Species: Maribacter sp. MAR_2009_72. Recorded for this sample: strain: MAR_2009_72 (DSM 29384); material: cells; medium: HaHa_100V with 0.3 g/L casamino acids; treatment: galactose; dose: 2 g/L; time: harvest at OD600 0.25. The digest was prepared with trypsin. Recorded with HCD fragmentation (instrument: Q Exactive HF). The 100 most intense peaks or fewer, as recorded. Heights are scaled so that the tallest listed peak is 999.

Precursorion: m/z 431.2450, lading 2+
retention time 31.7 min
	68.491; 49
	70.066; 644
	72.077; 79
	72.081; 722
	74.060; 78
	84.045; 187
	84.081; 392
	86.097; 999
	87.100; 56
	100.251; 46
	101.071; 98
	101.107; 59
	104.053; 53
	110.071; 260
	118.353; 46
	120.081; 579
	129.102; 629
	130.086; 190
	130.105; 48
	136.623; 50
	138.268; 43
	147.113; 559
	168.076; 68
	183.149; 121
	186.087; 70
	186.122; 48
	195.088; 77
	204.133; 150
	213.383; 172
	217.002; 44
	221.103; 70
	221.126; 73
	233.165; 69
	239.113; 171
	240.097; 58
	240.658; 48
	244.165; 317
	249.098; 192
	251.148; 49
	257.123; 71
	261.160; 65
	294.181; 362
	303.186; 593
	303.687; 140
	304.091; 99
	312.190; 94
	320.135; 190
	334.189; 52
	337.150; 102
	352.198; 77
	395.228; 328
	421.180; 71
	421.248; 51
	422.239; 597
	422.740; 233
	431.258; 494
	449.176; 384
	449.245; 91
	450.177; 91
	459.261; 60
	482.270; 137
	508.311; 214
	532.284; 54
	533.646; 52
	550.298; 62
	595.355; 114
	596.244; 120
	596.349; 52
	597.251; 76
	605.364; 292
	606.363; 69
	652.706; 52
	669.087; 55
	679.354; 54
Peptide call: QGAPLTFK (confidence 0.99)
PTMs: none | Chemical formula: C40H64N10O11 | Monoisotopic mass: 860.4756 Da | Mass error: -0.2 ppm | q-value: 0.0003 | Order not fixed by the main ion series: Q1-G2
Peak annotations: 86.097 is L/I immonium, 70.066 is P immonium, 129.102 is y1-H2O, 422.239 is precursor-H2O++, 303.186 is y5++, 120.081 is F immonium, 147.113 is y1, 84.081 is K-NH3 immonium, 294.181 is y2, 395.228 is y3, 605.364 is y5, 422.740 is precursor-H2O++ isotope, 508.311 is y4, 130.086 is y1-NH3, 84.045 is Q-NH3 immonium, 239.113 is b3-H2O, 303.687 is y5++ isotope, 337.150 is b4-NH3, 101.071 is a1, 312.190 is internal PLT, 449.245 is b5-H2O, 74.060 is T immonium, 257.123 is b3, 186.087 is b2, 606.363 is y5 isotope, 168.076 is b2-H2O, 550.298 is b6-H2O, 459.261 is internal PLTF, 101.107 is K immonium, 240.097 is b3-NH3, 87.100 is L/I immonium isotope, 130.105 is y1-H2O isotope